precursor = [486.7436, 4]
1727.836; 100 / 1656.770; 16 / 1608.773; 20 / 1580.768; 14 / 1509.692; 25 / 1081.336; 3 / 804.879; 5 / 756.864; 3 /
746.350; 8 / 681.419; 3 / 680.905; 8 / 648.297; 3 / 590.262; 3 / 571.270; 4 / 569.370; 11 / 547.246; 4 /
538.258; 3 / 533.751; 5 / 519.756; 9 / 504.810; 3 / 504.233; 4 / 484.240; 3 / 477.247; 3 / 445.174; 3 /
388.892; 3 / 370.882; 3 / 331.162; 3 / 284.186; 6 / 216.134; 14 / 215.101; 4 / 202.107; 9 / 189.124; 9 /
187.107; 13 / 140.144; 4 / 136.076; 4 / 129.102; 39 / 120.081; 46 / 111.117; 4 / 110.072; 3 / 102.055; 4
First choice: SKDVC[Carbamidomethyl]KNYAEAKDVFLG
Conf.: 0.90
Mods: carbamidomethylation on C5; Chemical formula: C85H134N22O28S; Calculated mass: 1942.9459 Da; Mass error: -0.3 ppm; Cleavages seen: 7 of 16; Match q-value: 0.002; Source protein: Albumin (ALB, P02768); Taxon: Homo sapiens; Neutral mass: 1942.945 Da
Fragment annotation: {"imm E": 102.055, "imm F": 120.081, "imm Y": 136.076, "y2": 189.124, "b2": 216.134, "b3": 331.162, "KNYA internal": 477.247, "b9++": 533.751, "b5": 590.262, "b13-H2O++": 746.350, "b14++": 804.879, "b13": 1509.692, "a14": 1580.768, "b14": 1608.773}

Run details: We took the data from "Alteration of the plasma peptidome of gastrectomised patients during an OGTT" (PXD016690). Source organism: Homo sapiens. The sample: material: blood plasma; extract: acetonitrile precipitation and HLB solid-phase extraction (peptides). Undigested sample; no protease applied. These spectra were measured on Q Exactive.